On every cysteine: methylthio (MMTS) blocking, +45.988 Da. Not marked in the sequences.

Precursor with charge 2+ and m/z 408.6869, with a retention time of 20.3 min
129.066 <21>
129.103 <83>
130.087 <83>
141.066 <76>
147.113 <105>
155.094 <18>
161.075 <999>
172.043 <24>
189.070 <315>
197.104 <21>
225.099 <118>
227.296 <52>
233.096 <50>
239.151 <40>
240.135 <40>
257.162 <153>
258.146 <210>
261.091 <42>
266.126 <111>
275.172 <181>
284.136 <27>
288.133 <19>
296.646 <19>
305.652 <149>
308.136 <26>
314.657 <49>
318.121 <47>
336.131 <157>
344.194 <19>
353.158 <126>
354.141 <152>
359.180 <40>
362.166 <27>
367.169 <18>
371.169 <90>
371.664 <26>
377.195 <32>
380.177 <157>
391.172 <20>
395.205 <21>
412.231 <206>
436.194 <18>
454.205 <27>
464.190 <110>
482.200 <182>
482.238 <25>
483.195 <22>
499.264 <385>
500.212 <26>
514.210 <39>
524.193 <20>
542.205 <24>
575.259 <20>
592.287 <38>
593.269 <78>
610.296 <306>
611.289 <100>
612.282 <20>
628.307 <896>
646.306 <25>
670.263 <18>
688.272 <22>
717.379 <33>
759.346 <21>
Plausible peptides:
1. GMESHQK - confident, 99%
Modified residues: none | Molecular formula: C32H53N11O12S | Calculated monoisotopic mass: 815.3596 Da | Precursor error: -0.4 ppm | Explained intensity: 83%
Peaks accounted for: 129.10 is y1-H2O; 130.09 is y1-NH3; 147.11 is y1; 161.08 is a2; 189.07 is b2; 197.10 is SH-CO internal; 225.10 is SH internal; 233.10 is ME-CO internal; 257.16 is y2-H2O; 258.15 is y2-NH3; 261.09 is ME internal; 266.13 is HQ internal; 275.17 is y2; 305.65 is y5-H2O^2; 314.66 is y5^2; 336.13 is ESH-H2O internal; 353.16 is SHQ internal; 354.14 is ESH internal; 371.17 is y6-H2O^2; 371.66 is y6-NH3^2; 380.18 is y6^2; 395.21 is y3-NH3; 412.23 is y3; 482.20 is ESHQ internal; 482.24 is y4-NH3; 499.26 is y4; 514.21 is a5; 524.19 is b5-H2O; 542.21 is b5; 610.30 is y5-H2O; 628.31 is y5; 670.26 is b6; 759.35 is y6

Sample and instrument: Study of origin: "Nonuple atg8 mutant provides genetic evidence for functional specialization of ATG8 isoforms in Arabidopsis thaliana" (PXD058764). Organism(s): Arabidopsis thaliana. Recorded for this sample: strain: Col-0; material: seedlings, 7-day-old; extract: streptavidin pull-down of biotinylated proteins, on-bead trypsin digest. The digestion used trypsin. How were the spectra acquired? On Orbitrap Exploris 480, using HCD.